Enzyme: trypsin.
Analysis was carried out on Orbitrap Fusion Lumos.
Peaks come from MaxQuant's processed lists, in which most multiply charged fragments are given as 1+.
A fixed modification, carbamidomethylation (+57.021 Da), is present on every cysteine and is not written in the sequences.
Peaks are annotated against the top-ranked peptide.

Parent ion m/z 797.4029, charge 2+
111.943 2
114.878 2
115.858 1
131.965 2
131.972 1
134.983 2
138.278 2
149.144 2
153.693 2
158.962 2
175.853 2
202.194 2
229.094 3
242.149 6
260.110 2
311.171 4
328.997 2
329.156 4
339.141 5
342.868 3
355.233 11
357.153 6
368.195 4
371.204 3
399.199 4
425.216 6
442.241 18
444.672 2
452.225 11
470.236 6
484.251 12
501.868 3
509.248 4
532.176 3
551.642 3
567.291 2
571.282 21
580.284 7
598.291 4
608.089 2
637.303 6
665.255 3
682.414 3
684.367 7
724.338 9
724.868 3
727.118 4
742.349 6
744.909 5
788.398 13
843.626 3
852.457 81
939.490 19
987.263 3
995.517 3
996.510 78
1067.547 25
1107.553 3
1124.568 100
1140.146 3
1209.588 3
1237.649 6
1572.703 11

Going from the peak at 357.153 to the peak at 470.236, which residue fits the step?
A gap of 113.083 fits leucine or isoleucine (L/I), residue mass 113.084.

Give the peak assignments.
229.094 is internal-GGGG | 242.149 is y2 | 329.156 is a6 | 339.141 is b6-H2O | 357.153 is b6 | 442.241 is a7 | 452.225 is b7-H2O | 470.236 is b7 | 484.251 is y5 | 509.248 is b8-H2O | 571.282 is y6 | 580.284 is b9-H2O | 598.291 is b9 | 637.303 is b10-H2O | 684.367 is y7 | 724.338 is b11-H2O | 742.349 is b11 | 788.398 is precursor-H2O++ | 852.457 is y9 | 939.490 is y10 | 996.510 is y11 | 1067.547 is y12 | 1124.568 is y13 | 1237.649 is y14

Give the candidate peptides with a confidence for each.
AGGGGGLGAGSPALSGGQGR(+10)
Confidence: confident, 99%
Alternative assignments: none found

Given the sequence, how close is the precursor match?
Theory gives m/z 797.4020; the error is then +1.1 ppm.

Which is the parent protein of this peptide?
Ras-related protein Rab-12 (RAB12, Q6IQ22), residues 11 to 30.